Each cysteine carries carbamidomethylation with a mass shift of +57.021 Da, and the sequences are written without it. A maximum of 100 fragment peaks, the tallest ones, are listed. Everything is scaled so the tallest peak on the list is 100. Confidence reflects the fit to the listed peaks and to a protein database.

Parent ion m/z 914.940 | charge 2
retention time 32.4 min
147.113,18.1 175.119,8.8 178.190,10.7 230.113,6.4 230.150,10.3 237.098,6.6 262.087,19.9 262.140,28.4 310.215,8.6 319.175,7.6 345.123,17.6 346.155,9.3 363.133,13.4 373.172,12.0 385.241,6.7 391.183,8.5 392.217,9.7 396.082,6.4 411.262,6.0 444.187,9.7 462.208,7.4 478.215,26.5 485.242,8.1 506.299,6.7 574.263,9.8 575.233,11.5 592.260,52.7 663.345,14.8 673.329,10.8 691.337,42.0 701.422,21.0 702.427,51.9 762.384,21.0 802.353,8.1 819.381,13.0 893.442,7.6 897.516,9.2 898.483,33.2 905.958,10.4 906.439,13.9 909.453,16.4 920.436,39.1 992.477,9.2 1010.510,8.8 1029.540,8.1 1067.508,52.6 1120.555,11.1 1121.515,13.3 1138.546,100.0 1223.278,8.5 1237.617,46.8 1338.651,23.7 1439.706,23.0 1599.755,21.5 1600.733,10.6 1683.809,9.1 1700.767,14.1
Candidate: KTCTTVAFTQVNSEDK
Match confidence: near certain
PTMs: only the fixed ones | Molecular formula: C76H125N21O29S | Calculated monoisotopic mass: 1827.8673 Da | Intensity explained: 71% | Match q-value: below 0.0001 | Source protein: Large ribosomal subunit protein eL8 (RPL7A, P62424) | Protein positions: 197-212 | Observed mass: 1827.865 Da
Ion assignments:
147.113  y1
230.113  int TQ
230.150  b2
262.087  int TC
262.140  y2
345.123  int TCT-H2O
363.133  int TCT
373.172  y3-H2O
391.183  y3
478.215  y4
574.263  b5-H2O
575.233  y5-NH3
592.260  y5
673.329  b6-H2O
691.337  b6
762.384  b7
802.353  y7-NH3
819.381  y7
906.439  precursor-NH3++
909.453  b8
920.436  y8
992.477  b9-H2O
1010.510  b9
1067.508  y9
1120.555  b10-H2O
1121.515  b10-NH3
1138.546  b10
1237.617  b11
1338.651  y12
1439.706  y13
1599.755  y14
1700.767  y15

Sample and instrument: The sample was prepared from Homo sapiens. Recorded for this sample: material: retinal pigment epithelium, organelle-enriched fraction; clinical group: early AMD (Minnesota Grading System stage 2). Proteins were subjected to digestion with trypsin. Instrument of acquisition: Orbitrap Fusion Lumos.